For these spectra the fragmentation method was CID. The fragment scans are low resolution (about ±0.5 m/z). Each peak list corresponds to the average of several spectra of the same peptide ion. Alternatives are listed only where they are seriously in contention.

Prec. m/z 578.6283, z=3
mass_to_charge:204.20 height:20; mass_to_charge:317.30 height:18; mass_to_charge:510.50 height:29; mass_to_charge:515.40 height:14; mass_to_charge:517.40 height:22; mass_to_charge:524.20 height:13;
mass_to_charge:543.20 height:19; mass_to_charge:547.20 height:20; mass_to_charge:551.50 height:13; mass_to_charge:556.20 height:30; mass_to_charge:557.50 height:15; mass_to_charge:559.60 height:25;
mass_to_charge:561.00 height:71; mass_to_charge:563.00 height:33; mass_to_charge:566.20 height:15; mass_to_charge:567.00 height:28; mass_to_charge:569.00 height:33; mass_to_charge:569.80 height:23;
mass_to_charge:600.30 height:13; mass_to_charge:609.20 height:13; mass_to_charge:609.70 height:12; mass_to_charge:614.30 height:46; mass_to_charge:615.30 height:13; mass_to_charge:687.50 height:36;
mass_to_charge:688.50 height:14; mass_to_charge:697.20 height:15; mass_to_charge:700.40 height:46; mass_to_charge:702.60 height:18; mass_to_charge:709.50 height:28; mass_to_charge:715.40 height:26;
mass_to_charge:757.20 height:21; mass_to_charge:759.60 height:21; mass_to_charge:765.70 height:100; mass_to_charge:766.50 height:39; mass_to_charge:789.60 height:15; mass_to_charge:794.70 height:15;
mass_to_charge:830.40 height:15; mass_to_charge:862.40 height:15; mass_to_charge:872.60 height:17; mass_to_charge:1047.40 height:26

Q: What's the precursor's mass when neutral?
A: With 1.00728 as the proton mass, (m/z − 1.00728) × 3 = 1732.863 Da.

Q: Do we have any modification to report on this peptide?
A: No modifications to list.

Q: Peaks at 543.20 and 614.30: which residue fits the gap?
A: Gap of 71.10 observed, consistent with residue mass 71.04 for alanine (A).

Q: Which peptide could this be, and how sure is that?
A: TDNPDATFGQLGSLLGK
Estimated confidence: 0.99
Competing matches: none found

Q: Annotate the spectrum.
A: 765.70 = b15^2+ | 561.00 = y11^2+ | 700.40 = b14-H2O^2+ | 614.30 = b6 | 687.50 = y7 | 510.50 = y10^2+ | 709.50 = b14^2+ | 1047.40 = b10 | 715.40 = b7 | 517.40 = y5 | 759.60 = y15^2+ | 204.20 = y2 | 543.20 = b5 | 317.30 = y3 | 702.60 = y14^2+ | 872.60 = y9 | 794.70 = b16^2+ | 862.40 = b8 | 688.50 = y7 isotope | 515.40 = b10-H2O^2+ | 524.20 = b10^2+ | 609.20 = b12^2+ | 600.30 = b12-H2O^2+ | 615.30 = b6 isotope

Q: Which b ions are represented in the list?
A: b5, b6, b7, b8, b10, b12, b14, b15 and b16.

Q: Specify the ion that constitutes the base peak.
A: The identity of the m/z 765.70 peak is b15^2+: the first 15 residues (TDNPDATFGQLGSLL), charge 2+.